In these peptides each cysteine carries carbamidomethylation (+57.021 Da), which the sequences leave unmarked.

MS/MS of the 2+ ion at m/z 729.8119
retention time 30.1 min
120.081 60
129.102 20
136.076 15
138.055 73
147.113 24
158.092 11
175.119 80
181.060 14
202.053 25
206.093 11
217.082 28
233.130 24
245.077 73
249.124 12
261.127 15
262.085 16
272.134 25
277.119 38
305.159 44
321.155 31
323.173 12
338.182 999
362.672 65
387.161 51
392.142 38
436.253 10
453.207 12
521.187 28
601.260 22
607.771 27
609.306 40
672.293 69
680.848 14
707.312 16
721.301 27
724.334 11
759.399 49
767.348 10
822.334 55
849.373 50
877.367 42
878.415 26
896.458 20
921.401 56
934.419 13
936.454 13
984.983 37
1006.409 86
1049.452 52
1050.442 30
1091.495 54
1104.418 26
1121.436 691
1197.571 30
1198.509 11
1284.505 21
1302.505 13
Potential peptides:
- DEFEVDDRDYR	confident, 99%
Elemental formula: C61H87N17O25
Explained intensity: 80%
Cleavages seen: 9 of 10
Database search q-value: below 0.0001
Species: Sordaria macrospora
Fragment ions:
120.081	imm. F
136.076	imm. Y
158.092	y1-NH3
175.119	y1
217.082	a2
245.077	b2
249.124	int EF-CO
272.134	int DR
277.119	int EF
321.155	y2-NH3
338.182	y2
362.672	y5²⁺
387.161	int DDR
392.142	b3
453.207	y3
521.187	b4
607.771	y9²⁺
609.306	y4
672.293	y10²⁺
707.312	y5-NH3
721.301	parent-NH3²⁺
724.334	y5
822.334	y6-NH3
921.401	y7-NH3
1006.409	b8
1049.452	y8-H2O
1050.442	y8-NH3
1104.418	b9-NH3
1121.436	b9
1284.505	b10

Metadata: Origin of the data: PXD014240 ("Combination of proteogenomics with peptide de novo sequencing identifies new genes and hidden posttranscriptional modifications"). Biological source: Sordaria macrospora. Recorded for this sample: strain: R19027 (wild type); genotype: wild type; genome: PRJNA391581; material: mycelium; time: 7 days; medium: BMM liquid medium; method: trypsin digestion, pH 8. The proteins were cleaved with trypsin.